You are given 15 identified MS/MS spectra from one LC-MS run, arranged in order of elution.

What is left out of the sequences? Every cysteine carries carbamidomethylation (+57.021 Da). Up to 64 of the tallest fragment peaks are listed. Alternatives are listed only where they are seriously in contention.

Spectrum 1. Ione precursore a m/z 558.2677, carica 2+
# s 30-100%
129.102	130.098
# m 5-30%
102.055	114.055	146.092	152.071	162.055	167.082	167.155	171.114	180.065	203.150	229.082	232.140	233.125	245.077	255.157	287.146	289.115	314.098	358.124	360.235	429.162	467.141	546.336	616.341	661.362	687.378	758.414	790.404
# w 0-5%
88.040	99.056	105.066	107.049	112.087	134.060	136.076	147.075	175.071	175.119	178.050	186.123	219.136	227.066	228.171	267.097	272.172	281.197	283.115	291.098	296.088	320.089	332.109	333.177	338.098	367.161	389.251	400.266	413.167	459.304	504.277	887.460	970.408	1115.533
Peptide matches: {"[Acetyl]-ADEAASEKPR": 0.90}
Source protein: Cupin type-2 domain-containing protein (LOC112283078, A0A7I4E2A3); Location: 2-11
Fragment ions: 175.119 y1; 272.172 y2; 400.266 y3; 616.341 y5; 687.378 y6; 758.414 y7; 887.460 y8; 114.055 b1; 229.082 b2; 358.124 b3; 429.162 b4; 1115.533 p; 88.040 immonium D; 102.055 immonium E; 112.087 immonium R-NH3

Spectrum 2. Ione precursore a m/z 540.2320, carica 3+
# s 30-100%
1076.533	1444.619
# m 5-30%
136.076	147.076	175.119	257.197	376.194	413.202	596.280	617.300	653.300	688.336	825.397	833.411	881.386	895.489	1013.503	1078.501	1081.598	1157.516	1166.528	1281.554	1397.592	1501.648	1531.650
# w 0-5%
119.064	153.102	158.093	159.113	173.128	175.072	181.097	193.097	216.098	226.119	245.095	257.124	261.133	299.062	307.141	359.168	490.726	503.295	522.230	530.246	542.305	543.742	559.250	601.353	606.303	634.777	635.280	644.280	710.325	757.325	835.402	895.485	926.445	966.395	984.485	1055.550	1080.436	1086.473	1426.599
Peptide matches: {"SSYDREGGGGGGYGGSR": 0.99}
Source protein: Glycine-rich RNA-binding protein (PpGRP2, Q8LPB1); Location: 131-147
Fragment ions: 175.119 y1; 376.194 y4; 596.280 y6; 653.300 y7; 710.325 y8; 881.386 y11; 1166.528 y13; 1281.554 y14; 1444.619 y15; 1531.650 y16; 175.072 b2; 966.395 b10; 1080.436 b12; 158.093 y1-NH3; 359.168 y4-NH3; 522.230 y5-NH3; 1426.599 y15-H2O; 757.325 y16-H2O 2+; 147.076 a2; 136.076 immonium Y

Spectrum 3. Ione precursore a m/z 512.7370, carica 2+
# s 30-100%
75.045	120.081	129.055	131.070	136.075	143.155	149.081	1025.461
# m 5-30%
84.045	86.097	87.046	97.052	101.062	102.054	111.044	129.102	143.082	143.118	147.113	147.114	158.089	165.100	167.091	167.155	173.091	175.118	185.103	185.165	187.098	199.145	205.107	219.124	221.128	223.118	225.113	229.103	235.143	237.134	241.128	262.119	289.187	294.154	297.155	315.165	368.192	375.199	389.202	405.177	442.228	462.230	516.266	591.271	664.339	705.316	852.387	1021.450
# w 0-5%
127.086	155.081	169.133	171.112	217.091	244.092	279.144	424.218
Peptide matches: {"ATFNESAER": 0.90}
Source protein: ZFYVE26-like TPR repeats domain-containing protein (LOC112295824, A0A2K1IWX3); Location: 1973-1981
Fragment ions: 175.118 y1; 375.199 y3; 462.230 y4; 591.271 y5; 705.316 y6; 852.387 y7; 173.091 b2; 158.089 y1-NH3; 155.081 b2-H2O; 84.045 immonium E-H2O; 102.054 immonium E; 120.081 immonium F

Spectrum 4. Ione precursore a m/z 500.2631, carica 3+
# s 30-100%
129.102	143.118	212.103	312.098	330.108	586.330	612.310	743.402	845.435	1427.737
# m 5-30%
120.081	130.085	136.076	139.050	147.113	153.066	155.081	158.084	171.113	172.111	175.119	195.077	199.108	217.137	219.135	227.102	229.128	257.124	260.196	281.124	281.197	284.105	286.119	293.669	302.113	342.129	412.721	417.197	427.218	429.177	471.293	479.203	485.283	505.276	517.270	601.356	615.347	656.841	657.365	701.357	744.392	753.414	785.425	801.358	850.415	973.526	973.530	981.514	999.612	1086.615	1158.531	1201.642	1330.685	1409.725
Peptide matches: {"APEDIKTEGSPNLK": 0.99}
Source protein: Rhodanese domain-containing protein (LOC112287651, A9SUK7); Location: 174-187
Fragment ions: 147.113 y1; 260.196 y2; 471.293 y4; 615.347 y6; 744.392 y7; 845.435 y8; 973.530 y9; 1086.615 y10; 1201.642 y11; 1330.685 y12; 1427.737 y13; 129.102 y1-H2O; 130.085 y1-NH3; 656.841 y12-H2O 2+; 1409.725 y13-H2O; 342.129 internal PED

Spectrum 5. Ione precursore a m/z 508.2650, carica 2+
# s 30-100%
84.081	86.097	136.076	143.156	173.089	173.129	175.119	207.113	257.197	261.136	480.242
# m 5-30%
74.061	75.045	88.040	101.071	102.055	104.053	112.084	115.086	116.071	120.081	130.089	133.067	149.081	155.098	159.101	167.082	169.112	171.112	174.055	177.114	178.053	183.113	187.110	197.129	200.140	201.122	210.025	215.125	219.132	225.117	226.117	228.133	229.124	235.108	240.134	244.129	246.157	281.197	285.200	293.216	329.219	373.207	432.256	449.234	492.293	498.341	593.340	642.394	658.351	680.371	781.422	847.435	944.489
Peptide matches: {"YATSTFVAR": 0.99}
Source protein: Uncharacterized protein (LOC112279938, A0A2K1KUL8); Location: 410-418
Fragment ions: 175.119 y1; 246.157 y2; 492.293 y4; 593.340 y5; 680.371 y6; 781.422 y7; 235.108 b2; 207.113 a2; 74.061 immonium T; 120.081 immonium F; 136.076 immonium Y

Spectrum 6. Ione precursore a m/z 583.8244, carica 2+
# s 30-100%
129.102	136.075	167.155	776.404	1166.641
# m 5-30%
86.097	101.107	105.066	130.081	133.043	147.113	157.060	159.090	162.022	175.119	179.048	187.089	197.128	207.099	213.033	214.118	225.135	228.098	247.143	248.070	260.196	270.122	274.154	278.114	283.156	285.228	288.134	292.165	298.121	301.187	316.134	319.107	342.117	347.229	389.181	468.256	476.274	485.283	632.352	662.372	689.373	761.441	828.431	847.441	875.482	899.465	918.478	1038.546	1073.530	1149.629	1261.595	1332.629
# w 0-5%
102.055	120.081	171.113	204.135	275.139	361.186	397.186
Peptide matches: {"KYNVSVESLK": 0.99}
Fragment ions: 147.113 y1; 260.196 y2; 347.229 y3; 476.274 y4; 662.372 y6; 761.441 y7; 875.482 y8; 1038.546 y9; 292.165 b2; 129.102 y1-H2O; 274.154 b2-H2O; 275.139 b2-NH3; 389.181 b3-NH3; 101.107 a1; 1166.641 p; 86.097 immonium L/I; 102.055 immonium E; 136.075 immonium Y

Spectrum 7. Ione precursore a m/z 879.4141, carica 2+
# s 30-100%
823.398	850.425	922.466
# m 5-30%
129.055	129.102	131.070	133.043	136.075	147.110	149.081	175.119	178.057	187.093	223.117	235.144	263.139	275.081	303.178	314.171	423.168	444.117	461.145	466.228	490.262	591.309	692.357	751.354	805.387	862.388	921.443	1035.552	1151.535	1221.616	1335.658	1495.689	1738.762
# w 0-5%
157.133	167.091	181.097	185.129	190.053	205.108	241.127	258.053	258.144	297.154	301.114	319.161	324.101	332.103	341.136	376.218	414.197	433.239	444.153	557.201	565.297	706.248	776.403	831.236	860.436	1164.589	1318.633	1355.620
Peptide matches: {"VYCNGELVMTTGGTQK": 0.99}
Source protein: Large ribosomal subunit protein bL31c (LOC112281585, A0A7I4DJV1); Location: 103-118
Fragment ions: 376.218 y3; 433.239 y4; 490.262 y5; 591.309 y6; 692.357 y7; 823.398 y8; 922.466 y9; 1035.552 y10; 1164.589 y11; 1221.616 y12; 1335.658 y13; 1495.689 y14; 263.139 b2; 423.168 b3; 129.102 y1-H2O; 258.144 y2-NH3; 805.387 y8-H2O; 1318.633 y13-NH3; 706.248 b6-NH3; 235.144 a2; 275.081 internal CN; 301.114 internal NGE; 324.101 internal YC; 332.103 internal CNG; 414.197 internal NGEL; 461.145 internal CNGE; 133.043 immonium C(cam); 136.075 immonium Y

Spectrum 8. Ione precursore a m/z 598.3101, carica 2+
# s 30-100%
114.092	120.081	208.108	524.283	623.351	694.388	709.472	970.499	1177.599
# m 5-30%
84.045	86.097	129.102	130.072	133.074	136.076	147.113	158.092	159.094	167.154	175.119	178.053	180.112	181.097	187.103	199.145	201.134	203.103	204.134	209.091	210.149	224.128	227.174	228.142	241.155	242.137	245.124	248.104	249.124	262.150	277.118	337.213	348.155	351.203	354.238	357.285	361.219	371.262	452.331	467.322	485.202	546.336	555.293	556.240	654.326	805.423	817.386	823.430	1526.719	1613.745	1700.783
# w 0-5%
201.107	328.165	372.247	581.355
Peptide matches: {"QPFEAVYVSR": 0.99}
Source protein: Prolyl endopeptidase (LOC112289886, A0A2K1JRJ6); Location: 520-529
Fragment ions: 175.119 y1; 262.150 y2; 361.219 y3; 524.283 y4; 623.351 y5; 694.388 y6; 823.430 y7; 970.499 y8; 158.092 y1-NH3; 245.124 y2-NH3; 805.423 y7-H2O; 208.108 b2-H2O; 209.091 b2-NH3; 485.202 b4-NH3; 556.240 b5-NH3; 654.326 b6-H2O; 817.386 b7-H2O; 348.155 internal FEA; 84.045 immonium E-H2O; 120.081 immonium F; 136.076 immonium Y

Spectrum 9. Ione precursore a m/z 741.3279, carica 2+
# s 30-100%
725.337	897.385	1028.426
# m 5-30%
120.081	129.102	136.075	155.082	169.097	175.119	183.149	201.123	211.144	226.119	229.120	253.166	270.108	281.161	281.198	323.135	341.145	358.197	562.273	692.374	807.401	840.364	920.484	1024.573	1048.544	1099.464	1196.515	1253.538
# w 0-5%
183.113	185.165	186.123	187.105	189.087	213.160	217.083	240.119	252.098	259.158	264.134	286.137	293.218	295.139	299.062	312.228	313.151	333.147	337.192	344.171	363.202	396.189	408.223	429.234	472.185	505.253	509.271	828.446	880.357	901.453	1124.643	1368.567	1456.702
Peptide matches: {"LDGPAMGDYGGSWR": 0.99}
Source protein: RRM domain-containing protein (LOC112282554, A0A2K1KI41); Location: 13-26
Fragment ions: 175.119 y1; 505.253 y4; 562.273 y5; 725.337 y6; 840.364 y7; 897.385 y8; 1028.426 y9; 1099.464 y10; 1196.515 y11; 1253.538 y12; 1368.567 y13; 229.120 b2; 286.137 b3; 344.171 y2-NH3; 880.357 y8-NH3; 201.123 a2; 155.082 internal GP; 169.097 internal PA; 226.119 internal GPA; 270.108 internal DGP; 341.145 internal DGPA; 472.185 internal PAMGD; 136.075 immonium Y

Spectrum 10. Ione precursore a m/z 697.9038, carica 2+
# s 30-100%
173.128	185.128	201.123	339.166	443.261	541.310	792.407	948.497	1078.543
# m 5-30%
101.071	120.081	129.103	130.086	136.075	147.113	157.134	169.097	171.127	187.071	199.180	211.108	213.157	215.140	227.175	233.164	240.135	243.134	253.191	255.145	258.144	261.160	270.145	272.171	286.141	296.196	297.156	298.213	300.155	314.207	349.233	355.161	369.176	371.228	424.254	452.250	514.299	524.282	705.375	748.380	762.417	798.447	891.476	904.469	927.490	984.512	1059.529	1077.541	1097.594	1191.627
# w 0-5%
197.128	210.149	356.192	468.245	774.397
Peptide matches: {"AILLGEVGQAPAQK": 0.99}
Source protein: Single-stranded DNA-binding protein, mitochondrial (LOC112293165, A0A2K1J8H2); Location: 112-125
Fragment ions: 147.113 y1; 443.261 y4; 514.299 y5; 798.447 y8; 927.490 y9; 984.512 y10; 1097.594 y11; 185.128 b2; 298.213 b3; 129.103 y1-H2O; 130.086 y1-NH3; 258.144 y2-NH3; 157.134 a2; 101.071 immonium Q

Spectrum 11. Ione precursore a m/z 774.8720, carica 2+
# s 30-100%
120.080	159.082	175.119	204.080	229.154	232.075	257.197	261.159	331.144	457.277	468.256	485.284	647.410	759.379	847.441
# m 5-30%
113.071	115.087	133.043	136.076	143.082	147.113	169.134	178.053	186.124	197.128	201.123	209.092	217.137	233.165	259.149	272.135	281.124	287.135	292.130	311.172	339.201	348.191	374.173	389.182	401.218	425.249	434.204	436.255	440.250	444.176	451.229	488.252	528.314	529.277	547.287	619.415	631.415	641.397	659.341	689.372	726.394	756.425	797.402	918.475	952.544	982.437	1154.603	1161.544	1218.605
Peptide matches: {"CAVSDLM[Oxidation]DLAPVNK": 0.99}
Fragment ions: 147.113 y1; 261.159 y2; 457.277 y4; 528.314 y5; 641.397 y6; 756.425 y7; 1218.605 y11; 659.341 y12 2+; 232.075 b2; 331.144 b3; 440.250 y4-NH3; 952.544 y9-CH4SO; 1154.603 y11-CH4SO; 133.043 a1; 204.080 a2; 311.172 internal PVN

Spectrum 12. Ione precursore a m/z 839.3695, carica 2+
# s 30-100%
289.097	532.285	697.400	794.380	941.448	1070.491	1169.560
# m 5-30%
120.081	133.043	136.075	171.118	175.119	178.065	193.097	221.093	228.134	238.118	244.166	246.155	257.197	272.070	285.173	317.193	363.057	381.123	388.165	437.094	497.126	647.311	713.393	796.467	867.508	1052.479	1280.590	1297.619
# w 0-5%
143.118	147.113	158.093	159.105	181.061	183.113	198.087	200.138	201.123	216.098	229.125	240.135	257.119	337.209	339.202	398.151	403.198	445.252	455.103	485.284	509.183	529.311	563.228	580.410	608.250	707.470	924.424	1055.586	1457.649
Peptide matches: {"GYCQVEFFDSQAAR": 0.99}
Fragment ions: 175.119 y1; 246.155 y2; 317.193 y3; 445.252 y4; 532.285 y5; 647.311 y6; 794.380 y7; 941.448 y8; 1070.491 y9; 1169.560 y10; 1297.619 y11; 1457.649 y12; 221.093 b2; 381.123 b3; 509.183 b4; 608.250 b5; 158.093 y1-NH3; 924.424 y8-NH3; 1052.479 y9-H2O; 1280.590 y11-NH3; 193.097 a2; 198.087 internal SQ-H2O; 200.138 internal QV-CO; 216.098 internal SQ; 228.134 internal QV; 289.097 internal CQ; 388.165 internal CQV; 120.081 immonium F; 133.043 immonium C(cam); 136.075 immonium Y

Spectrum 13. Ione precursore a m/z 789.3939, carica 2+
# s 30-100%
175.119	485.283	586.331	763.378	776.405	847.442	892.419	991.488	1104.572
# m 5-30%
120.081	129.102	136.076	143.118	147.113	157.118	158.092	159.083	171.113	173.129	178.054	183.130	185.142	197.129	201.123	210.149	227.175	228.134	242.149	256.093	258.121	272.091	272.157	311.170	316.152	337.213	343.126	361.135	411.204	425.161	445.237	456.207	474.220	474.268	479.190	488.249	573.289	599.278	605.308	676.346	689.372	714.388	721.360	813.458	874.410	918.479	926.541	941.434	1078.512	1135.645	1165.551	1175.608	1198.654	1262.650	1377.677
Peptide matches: {"ISDSALVESAMLADR": 0.99}
Fragment ions: 175.119 y1; 474.268 y4; 605.308 y5; 676.346 y6; 763.378 y7; 892.419 y8; 991.488 y9; 1104.572 y10; 1175.608 y11; 1262.650 y12; 1377.677 y13; 201.123 b2; 316.152 b3; 474.220 b5; 158.092 y1-NH3; 874.410 y8-H2O; 456.207 b5-H2O; 173.129 a2; 361.135 internal SDSA

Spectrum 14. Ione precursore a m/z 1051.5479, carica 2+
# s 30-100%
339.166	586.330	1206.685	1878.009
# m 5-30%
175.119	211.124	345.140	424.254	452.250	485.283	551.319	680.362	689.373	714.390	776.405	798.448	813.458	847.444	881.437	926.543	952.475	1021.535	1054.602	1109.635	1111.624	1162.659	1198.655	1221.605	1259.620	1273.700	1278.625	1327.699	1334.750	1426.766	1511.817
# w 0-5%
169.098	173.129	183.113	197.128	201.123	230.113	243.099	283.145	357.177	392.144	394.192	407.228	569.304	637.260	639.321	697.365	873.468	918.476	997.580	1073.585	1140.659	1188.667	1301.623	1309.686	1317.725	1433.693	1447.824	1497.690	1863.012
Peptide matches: {"FYTQDLQPPTLPQSLTPR": 0.90}
Source protein: Uncharacterized protein (LOC112288087, A0A2K1JXR7); Location: 184-201
Fragment ions: 175.119 y1; 798.448 y7; 1109.635 y10; 1206.685 y11; 1334.750 y12; 1447.824 y13; 1188.667 y11-H2O; 1317.725 y12-NH3; 637.260 b5-H2O; 283.145 a2; 345.140 internal TQD; 357.177 internal QDL

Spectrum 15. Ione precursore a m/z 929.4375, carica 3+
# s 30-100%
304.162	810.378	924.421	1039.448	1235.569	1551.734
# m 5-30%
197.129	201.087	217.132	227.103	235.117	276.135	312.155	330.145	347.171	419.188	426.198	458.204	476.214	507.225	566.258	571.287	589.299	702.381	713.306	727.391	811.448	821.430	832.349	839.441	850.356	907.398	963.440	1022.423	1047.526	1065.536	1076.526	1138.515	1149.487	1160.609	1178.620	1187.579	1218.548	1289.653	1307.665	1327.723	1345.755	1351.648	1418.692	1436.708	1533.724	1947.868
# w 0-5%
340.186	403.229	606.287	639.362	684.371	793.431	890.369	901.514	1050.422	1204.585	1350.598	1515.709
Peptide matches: {"EAFQILHPELEEDPVDNPFFDER": 0.99}
Source protein: IBB domain-containing protein (LOC112290916, A0A7I4AZP4); Location: 334-356
Fragment ions: 304.162 y2; 419.188 y3; 566.258 y4; 810.378 y6; 924.421 y7; 1039.448 y8; 1138.515 y9; 1235.569 y10; 1350.598 y11; 1947.868 y16; 201.087 b2; 476.214 b4; 589.299 b5; 702.381 b6; 839.441 b7; 1065.536 b9; 1178.620 b10; 1307.665 b11; 1436.708 b12; 1551.734 b13; 907.398 y7-NH3; 1022.423 y8-NH3; 1218.548 y10-NH3; 330.145 b3-H2O; 458.204 b4-H2O; 571.287 b5-H2O; 684.371 b6-H2O; 821.430 b7-H2O; 1047.526 b9-H2O; 1160.609 b10-H2O; 1289.653 b11-H2O; 1418.692 b12-H2O; 1533.724 b13-H2O; 811.448 a7; 197.129 internal PV; 227.103 internal PE; 235.117 internal HP; 276.135 internal FQ; 312.155 internal DPV; 340.186 internal PEL; 347.171 internal AFQ; 426.198 internal PVDN; 507.225 internal PFFD

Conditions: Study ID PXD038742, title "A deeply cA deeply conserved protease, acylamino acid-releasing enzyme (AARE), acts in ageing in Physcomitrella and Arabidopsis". Sample details: organism: Physcomitrella patens. For digestion, trypsin was used. Instrument | Q Exactive.